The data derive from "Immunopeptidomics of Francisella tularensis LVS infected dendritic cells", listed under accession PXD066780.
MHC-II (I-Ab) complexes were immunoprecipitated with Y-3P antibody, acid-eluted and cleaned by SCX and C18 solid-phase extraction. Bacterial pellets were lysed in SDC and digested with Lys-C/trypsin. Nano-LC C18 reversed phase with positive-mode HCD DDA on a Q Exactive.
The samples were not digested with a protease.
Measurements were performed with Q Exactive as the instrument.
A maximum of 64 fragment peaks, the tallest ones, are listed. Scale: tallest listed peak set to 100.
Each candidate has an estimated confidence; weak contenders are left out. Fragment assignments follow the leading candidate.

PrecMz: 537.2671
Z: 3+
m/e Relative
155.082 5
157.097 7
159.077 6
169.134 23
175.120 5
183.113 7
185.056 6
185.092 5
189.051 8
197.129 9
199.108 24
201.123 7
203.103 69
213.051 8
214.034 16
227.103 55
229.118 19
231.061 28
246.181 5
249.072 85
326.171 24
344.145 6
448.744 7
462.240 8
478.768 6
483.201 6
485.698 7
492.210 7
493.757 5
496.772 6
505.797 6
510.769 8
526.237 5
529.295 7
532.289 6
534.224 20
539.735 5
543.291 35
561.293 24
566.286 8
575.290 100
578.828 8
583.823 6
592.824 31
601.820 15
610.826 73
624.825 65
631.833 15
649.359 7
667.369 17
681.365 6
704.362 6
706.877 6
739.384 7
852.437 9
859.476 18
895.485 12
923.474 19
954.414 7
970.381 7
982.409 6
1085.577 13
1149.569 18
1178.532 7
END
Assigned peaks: 157.097 = b2; 231.061 = y2-H2O; 249.072 = y2; 326.171 = PEV internal; 344.145 = y3-H2O; 462.240 = b8 2+; 510.769 = b9 2+; 566.286 = b10-H2O 2+; 575.290 = b10 2+; 624.825 = b11 2+; 681.365 = b12 2+; 852.437 = b7; 859.476 = b8-CH4SO; 895.485 = a8; 923.474 = b8; 1085.577 = b10-CH4SO; 1149.569 = b10
Rank 1: VGTKRYM[Oxidation]APEVLDD (high, 99%)
Formula: C69H112N18O24S | Calculated mass: 1608.7818 Da | Cleavages seen: 7 of 13 | Organism: Mus musculus | Observed mass: 1608.779 Da